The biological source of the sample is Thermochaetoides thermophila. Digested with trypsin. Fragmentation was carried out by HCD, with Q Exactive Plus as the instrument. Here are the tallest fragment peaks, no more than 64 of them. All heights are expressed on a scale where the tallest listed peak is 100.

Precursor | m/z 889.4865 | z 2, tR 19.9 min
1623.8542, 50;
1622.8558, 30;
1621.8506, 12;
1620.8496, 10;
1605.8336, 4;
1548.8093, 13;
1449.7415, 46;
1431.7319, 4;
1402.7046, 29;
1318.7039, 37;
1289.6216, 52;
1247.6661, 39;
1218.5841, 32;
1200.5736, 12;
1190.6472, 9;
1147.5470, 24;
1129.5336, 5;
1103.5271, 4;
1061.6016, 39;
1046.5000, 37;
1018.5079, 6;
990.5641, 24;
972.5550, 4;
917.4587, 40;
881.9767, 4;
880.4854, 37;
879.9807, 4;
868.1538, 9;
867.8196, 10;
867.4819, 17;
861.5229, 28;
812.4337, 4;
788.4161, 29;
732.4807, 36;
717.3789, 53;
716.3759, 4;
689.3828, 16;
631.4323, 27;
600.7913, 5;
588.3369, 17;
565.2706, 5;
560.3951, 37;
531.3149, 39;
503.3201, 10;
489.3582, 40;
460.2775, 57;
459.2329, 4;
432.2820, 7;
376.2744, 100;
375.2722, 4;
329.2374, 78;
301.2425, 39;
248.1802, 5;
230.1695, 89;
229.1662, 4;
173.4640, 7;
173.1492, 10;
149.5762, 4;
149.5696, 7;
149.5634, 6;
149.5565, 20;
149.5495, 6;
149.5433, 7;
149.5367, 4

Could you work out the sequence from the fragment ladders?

Converting the precursor at m/z 889.4865 (2+) to neutral mass gives 1776.958 Da.

Start at 19.018 (water plus a proton) and follow the y series from the C-terminus:
y1 376.2744: +357.2566 = K(+229.16)
y2 489.3582: +113.0838 = L/I
y3 560.3951: +71.0369 = A
y4 631.4323: +71.0372 = A
y5 732.4807: +101.0484 = T
y6 861.5229: +129.0422 = E
y7 990.5641: +129.0412 = E
y8 1061.6016: +71.0375 = A
y9 1190.6472: +129.0456 = E
y10 1247.6661: +57.0189 = G
y11 1318.7039: +71.0378 = A
y12 1449.7415: +131.0376 = M
Step from the final y ion to the whole peptide (MH+): 328.22 = V with the terminal +229.16

b ions in order from the N-terminus, measured from a proton (1.007):
b1 329.2374: +328.2301 = V with the terminal +229.16
b2 460.2775: +131.0401 = M
b3 531.3149: +71.0374 = A
b4 588.3369: +57.0220 = G
b5 717.3789: +129.0420 = E
b6 788.4161: +71.0372 = A
b7 917.4587: +129.0426 = E
b8 1046.5000: +129.0413 = E
b9 1147.5470: +101.0470 = T
b10 1218.5841: +71.0371 = A
b11 1289.6216: +71.0375 = A
b12 1402.7046: +113.0830 = L/I
Subtracting water and the last b ion from MH+: 357.25 = K(+229.16)

Match: [+229.1629]-VMAGEAEETAAIK[+229.1629], calculated mass 1776.970 Da. The mass differences alone cannot distinguish L from I.

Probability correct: 0.99
Fragment matches: 376.2744 [y1]; 230.1695 [cleaved tag]; 329.2374 [b1]; 460.2775 [b2]; 717.3789 [b5]; 1289.6216 [b11]; 1449.7415 [y12]; 489.3582 [y2]; 917.4587 [b7]; 531.3149 [b3]; 1247.6661 [y10]; 301.2425 [a1]; 1061.6016 [y8]; 560.3951 [y3]; 880.4854 [precursor-H2O 2+]; 1046.5000 [b8]; 1318.7039 [y11]; 732.4807 [y5]; 1218.5841 [b10]; 1402.7046 [b12]; 788.4161 [b6]; 861.5229 [y6]; 631.4323 [y4]; 990.5641 [y7]; 1147.5470 [b9]; 588.3369 [b4]; 689.3828 [a5]; 1200.5736 [b10-H2O]; 503.3201 [a3]; 1190.6472 [y9]; 432.2820 [a2]; 1018.5079 [a8]; 1129.5336 [b9-H2O]; 1431.7319 [y12-H2O]; 716.3759 [y12-H2O 2+]; 972.5550 [y7-H2O]